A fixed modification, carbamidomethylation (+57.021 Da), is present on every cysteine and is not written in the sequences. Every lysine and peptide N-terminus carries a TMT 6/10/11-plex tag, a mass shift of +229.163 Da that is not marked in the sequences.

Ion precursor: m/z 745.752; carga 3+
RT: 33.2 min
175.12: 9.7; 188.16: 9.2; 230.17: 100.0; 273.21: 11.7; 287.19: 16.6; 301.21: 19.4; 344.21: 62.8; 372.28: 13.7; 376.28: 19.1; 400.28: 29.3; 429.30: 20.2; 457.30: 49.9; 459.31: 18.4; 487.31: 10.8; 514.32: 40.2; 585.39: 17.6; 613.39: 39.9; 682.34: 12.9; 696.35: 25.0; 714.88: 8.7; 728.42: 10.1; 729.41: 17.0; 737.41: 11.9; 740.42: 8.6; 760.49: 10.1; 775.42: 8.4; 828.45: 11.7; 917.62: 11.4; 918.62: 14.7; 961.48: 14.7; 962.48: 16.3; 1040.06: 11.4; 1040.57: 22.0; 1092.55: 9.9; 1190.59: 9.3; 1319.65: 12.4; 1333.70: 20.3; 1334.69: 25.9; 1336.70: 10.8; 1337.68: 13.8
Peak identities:
mz,ion
376.28,y1 +K
917.62,y4 +PSK
459.31,y4^2+
287.19,b1 +G
400.28,b2 +I
487.31,b3 +S
775.42,b6 +SSN
961.48,b8 +EG
372.28,a2
230.17,cleaved tag
962.48,b8 isotope
Peptide matches:
* GISSSNEGVEEPSKK - 0.99
Modifications: only the fixed ones
Share of listed intensity explained: 32%
Backbone bonds with an ion: 7 of 14
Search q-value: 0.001
Measured neutral mass: 2234.234 Da

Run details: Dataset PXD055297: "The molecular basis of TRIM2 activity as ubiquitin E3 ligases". Species listed for the study: Homo sapiens and Mus musculus. Sample conditions: method: TMT isobaric labelling, high pH reversed-phase fractionation, nanoLC-MS/MS DDA; fraction: fraction 11. The peptides result from digestion with trypsin. Fragmentation method: HCD.